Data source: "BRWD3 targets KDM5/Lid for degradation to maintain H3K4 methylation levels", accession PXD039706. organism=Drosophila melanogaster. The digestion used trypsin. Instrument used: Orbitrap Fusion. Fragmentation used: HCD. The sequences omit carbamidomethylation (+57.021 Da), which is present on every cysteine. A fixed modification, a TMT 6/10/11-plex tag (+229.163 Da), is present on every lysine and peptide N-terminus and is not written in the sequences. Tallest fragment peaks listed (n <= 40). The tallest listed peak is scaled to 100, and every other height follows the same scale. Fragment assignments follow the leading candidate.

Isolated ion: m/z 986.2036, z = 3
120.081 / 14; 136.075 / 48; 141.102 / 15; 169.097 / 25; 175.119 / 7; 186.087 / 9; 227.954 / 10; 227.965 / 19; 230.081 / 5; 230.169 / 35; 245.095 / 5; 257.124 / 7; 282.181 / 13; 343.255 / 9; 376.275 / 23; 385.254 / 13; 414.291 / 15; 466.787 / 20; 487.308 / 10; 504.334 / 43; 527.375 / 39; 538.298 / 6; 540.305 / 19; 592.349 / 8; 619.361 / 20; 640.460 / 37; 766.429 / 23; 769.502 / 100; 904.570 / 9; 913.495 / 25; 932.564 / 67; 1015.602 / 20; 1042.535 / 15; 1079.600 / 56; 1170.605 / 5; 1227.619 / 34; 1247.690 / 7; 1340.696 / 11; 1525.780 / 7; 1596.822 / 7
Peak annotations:
F immonium 120.081
Y immonium 136.075
internal PA-CO 141.102
internal PA 169.097
internal GQ 186.087
tag ion 230.169
internal M(ox)P 245.095
internal AGQ 257.124
internal PAL 282.181
b1 343.255
y1 376.275
b2 414.291
y2-NH3 487.308
y2 504.334
b3 527.375
internal PALAGQ 538.298
y3 619.361
b4 640.460
y4 766.429
b5 769.502
a6 904.570
y5 913.495
b6 932.564
b7-CH4SO 1015.602
y6 1042.535
b7 1079.600
y7 1170.605
y8 1227.619
b9 1247.690
y9 1340.696
y11 1525.780
y12 1596.822
Top candidate: LAIIEYM(ox)PALAGQLGQEFFDQK, confident
Modifications: oxidation on M7 | Share of listed intensity explained: 88% | Backbone bonds with an ion: 19 of 21 | Neutral mass: 2955.589 Da | Stretches of unproven order: P8-A9, G12-Q13